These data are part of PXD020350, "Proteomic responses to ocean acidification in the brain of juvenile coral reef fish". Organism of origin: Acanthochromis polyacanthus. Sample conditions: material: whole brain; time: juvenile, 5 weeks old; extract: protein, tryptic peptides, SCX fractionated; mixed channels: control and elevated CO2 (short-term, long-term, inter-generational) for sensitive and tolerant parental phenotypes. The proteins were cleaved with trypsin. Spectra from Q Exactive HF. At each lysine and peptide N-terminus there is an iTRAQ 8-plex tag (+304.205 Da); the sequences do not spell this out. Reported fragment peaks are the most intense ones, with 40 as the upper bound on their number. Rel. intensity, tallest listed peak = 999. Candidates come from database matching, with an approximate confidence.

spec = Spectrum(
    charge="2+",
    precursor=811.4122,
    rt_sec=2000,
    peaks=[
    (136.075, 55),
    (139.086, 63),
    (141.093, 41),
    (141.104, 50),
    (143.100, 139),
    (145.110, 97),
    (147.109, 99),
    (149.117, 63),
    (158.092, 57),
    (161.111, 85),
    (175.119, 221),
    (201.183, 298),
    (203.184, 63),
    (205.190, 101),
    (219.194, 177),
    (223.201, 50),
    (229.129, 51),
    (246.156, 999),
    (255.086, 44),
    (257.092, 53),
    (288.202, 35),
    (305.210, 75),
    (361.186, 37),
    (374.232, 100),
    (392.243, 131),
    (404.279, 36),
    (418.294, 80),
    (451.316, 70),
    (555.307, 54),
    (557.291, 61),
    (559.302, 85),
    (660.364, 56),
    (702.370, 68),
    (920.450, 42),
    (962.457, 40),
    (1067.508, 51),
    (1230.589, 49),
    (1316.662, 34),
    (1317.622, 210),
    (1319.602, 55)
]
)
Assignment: SYFMESLVDAR
Posterior probability: 0.99
Other possibilities: none in contention
Modified residues: only the fixed ones
Elemental formula: C65[13C]7H112N17[15N]O22S
Monoisotopic mass: 1620.8124 Da
Mass error: -1.6 ppm
Bond coverage: 7 of 10
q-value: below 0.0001
Observed mass: 1620.810 Da
Peaks accounted for:
- Imm-Y, 136.08
- y(1)-NH3, 158.09
- y(1), 175.12
- y(2)-NH3, 229.13
- y(2), 246.16
- cleaved tag, 305.21
- y(3), 361.19
- b(1), 392.24
- b(2), 555.31
- y(6), 660.36
- b(3), 702.37
- y(8), 920.45
- b(5), 962.46
- y(9), 1067.51
- y(10), 1230.59